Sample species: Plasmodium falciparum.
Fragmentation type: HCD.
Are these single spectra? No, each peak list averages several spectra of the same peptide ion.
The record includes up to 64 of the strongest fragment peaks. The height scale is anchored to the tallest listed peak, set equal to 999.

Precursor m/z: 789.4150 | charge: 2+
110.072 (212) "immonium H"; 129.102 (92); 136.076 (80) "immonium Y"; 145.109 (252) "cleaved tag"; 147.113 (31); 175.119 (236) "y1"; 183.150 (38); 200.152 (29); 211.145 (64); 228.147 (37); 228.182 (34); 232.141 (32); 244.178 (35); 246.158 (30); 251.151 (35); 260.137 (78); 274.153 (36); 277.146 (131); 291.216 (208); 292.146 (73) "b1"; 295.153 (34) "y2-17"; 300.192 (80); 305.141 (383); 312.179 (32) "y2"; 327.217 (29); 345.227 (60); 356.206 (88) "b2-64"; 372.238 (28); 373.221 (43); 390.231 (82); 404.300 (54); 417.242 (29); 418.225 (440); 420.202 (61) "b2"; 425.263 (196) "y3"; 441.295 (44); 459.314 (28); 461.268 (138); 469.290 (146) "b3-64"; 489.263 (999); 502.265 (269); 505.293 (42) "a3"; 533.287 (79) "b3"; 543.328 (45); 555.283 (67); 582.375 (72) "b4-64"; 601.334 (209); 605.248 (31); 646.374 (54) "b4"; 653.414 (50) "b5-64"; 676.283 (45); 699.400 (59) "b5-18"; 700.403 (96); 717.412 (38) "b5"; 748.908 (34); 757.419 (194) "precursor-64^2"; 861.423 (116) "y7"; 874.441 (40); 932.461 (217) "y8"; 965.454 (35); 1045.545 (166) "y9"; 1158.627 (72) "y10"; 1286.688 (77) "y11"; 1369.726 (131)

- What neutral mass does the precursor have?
  Mass (neutral) 1576.815 Da, computed as (m/z − 1.00728) × 2.

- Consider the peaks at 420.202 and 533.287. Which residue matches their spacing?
  Observed difference: 113.085. Matching residue: leucine or isoleucine (L/I). Residue mass: 113.084.

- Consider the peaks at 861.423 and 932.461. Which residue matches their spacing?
  Peak-to-peak difference 71.038; matches alanine (A), residue mass 71.037.

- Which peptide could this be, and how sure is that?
  (+144.10)-M(+15.99)QLLAASYDLHR (prob. 99%)

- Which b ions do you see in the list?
  b1, b2, b3, b4 and b5.

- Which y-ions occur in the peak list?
  y1, y2, y3, y7, y8, y9, y10 and y11.

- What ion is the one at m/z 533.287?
  The peak at m/z 533.287 belongs to b3, i.e. the first 3 residues (MQL), charge 1+.